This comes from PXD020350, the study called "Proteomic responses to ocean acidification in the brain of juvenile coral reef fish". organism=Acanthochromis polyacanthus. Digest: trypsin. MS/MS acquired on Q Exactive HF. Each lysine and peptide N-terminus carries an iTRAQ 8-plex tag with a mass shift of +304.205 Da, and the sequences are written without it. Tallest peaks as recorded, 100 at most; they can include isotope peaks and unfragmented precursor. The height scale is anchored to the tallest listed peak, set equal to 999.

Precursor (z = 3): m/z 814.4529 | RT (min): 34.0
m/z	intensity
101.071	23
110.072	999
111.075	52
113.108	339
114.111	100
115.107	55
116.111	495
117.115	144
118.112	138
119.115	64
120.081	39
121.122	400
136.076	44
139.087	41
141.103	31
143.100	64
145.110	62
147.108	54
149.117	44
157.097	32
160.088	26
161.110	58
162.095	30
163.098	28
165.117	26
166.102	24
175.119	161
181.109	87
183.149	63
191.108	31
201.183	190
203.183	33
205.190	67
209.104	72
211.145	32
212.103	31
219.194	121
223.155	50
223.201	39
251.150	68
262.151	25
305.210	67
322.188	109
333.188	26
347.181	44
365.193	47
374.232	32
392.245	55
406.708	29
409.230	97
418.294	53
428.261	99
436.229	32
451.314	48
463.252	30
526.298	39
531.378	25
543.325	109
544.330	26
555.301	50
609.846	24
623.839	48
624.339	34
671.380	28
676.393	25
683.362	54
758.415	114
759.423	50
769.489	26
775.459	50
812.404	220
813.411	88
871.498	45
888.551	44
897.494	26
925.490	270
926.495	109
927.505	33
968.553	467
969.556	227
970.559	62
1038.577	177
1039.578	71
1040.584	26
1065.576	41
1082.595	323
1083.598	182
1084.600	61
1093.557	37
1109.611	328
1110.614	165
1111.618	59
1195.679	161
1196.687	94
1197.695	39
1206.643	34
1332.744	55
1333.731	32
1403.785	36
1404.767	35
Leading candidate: SYQELIAHLNPISQPLASR, probability 99%
Monoisotopic mass: 2440.3381 Da | Precursor mass error: -0.5 ppm | Share of listed intensity explained: 82% | Bonds covered: 16 of 18 | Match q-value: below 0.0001 | From protein: H/ACA ribonucleoprotein complex subunit 2 (A0A3Q1G2Q8) | Species: Acanthochromis polyacanthus | Measured neutral mass: 2440.337 Da
Annotated peaks:
Imm-Q	101.071
Imm-H	110.072
Imm-H+i	111.075
reporter	113.108
reporter	114.111
reporter	115.107
reporter	116.111
reporter	117.115
reporter	118.112
reporter	119.115
reporter	121.122
Imm-Y	136.076
y1	175.119
internal AH-28	181.109
internal PI-28	183.149
internal AH	209.104
internal PI	211.145
internal NP	212.103
internal HL-28	223.155
internal HL	251.150
y2	262.151
whole tag	305.210
internal IAH	322.188
y3	333.188
internal HLN	365.193
b1	392.245
y4-18	428.261
internal AHLN	436.229
y5-17	526.298
y5	543.325
y5+i	544.330
b8(2+)	623.839
b8(2+)+i	624.339
y6	671.380
b3	683.362
y7	758.415
y7+i	759.423
b4	812.404
b4+i	813.411
y8	871.498
a5	897.494
b5	925.490
b5+i	926.495
b5+2i	927.505
y9	968.553
y9+i	969.556
y9+2i	970.559
b6	1038.577
b6+i	1039.578
b6+2i	1040.584
y10-17	1065.576
y10	1082.595
y10+i	1083.598
y10+2i	1084.600
b7	1109.611
b7+i	1110.614
b7+2i	1111.618
y11	1195.679
y11+i	1196.687
y11+2i	1197.695
y12	1332.744
y13	1403.785
Probable co-eluting peptide: GAVSGVLLVTPNNIMFDPHR [z=3] - y3 409.230, b5 676.393, b6 775.459, b7 888.551